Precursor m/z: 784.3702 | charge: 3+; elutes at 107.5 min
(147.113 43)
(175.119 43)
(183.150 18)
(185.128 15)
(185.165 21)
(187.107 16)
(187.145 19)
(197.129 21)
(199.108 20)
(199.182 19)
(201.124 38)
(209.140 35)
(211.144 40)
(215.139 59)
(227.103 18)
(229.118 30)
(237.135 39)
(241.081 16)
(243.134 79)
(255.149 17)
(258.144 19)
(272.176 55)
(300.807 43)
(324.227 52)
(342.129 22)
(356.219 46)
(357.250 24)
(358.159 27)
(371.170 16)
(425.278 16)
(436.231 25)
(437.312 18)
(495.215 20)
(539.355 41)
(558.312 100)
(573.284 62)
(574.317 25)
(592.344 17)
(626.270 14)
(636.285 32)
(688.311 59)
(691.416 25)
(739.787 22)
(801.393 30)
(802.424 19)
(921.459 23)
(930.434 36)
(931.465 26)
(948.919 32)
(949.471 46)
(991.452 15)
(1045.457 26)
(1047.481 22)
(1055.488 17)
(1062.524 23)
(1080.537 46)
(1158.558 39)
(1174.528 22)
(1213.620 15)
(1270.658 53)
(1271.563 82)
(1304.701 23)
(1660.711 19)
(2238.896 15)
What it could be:
- ELLVHVEEMPEDELDHNFR | 0.99
Modified residues: none; Elemental formula: C102H155N27O35S; Precursor error: -0.5 ppm; Matched intensity: 41%; Bonds covered: 14 of 18; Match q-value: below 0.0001; Protein's organism: Rattus norvegicus; Order taken from the database: E1-L2, E7-M9, N17-F18
Fragment matches: 1271.563 y10; 243.134 b2; 573.284 y4; 215.139 a2; 688.311 y5; 1080.537 b9; 356.219 b3; 175.119 y1; 930.434 y7; 948.919 y15++; 636.285 y10++; 801.393 y6; 358.159 VEE internal; 1045.457 y8; 691.416 b6; 436.231 y3; 1062.524 b9-H2O; 1174.528 y9; 342.129 PED internal; 495.215 HVEE internal; 1660.711 y13; 592.344 b5

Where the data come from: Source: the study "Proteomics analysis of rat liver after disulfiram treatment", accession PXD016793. Sampled organism(s): Rattus norvegicus. Conditions of this sample: strain: Sprague-Dawley; material: liver; treatment: disulfiram; dose: 100 mg/kg body weight; medium: standard diet; time: 12 weeks. Digestion enzyme: trypsin. Instrument: Q Exactive (fragmentation by HCD).